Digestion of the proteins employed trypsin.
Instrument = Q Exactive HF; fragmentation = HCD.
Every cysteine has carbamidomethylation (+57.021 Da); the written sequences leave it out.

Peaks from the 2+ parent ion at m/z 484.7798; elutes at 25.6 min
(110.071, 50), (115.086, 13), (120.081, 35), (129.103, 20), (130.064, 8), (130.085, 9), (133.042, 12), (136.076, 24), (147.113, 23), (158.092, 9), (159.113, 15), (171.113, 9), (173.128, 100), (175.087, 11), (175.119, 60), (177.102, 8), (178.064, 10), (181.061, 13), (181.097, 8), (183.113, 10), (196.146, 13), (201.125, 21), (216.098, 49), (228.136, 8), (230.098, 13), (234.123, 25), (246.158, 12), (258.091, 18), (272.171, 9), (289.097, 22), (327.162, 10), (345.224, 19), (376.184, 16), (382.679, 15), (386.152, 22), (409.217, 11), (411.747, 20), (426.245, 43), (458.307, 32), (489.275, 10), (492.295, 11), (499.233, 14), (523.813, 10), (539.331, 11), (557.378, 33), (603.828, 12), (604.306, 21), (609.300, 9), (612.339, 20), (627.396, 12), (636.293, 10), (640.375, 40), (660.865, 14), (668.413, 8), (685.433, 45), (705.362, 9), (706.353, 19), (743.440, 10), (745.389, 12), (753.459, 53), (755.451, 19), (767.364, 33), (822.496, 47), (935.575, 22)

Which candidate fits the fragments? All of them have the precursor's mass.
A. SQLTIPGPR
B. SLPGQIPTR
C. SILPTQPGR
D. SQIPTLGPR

Option A. b and y ions matched in the spectrum: 7 for A, 2 for B, 3 for C and 5 for D.

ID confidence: high
Assignments: 175.119 y1, 272.171 y2, 426.245 y4, 539.331 y5, 753.459 y7, 216.098 b2, 640.375 b6, 158.092 y1-NH3, 409.217 y4-NH3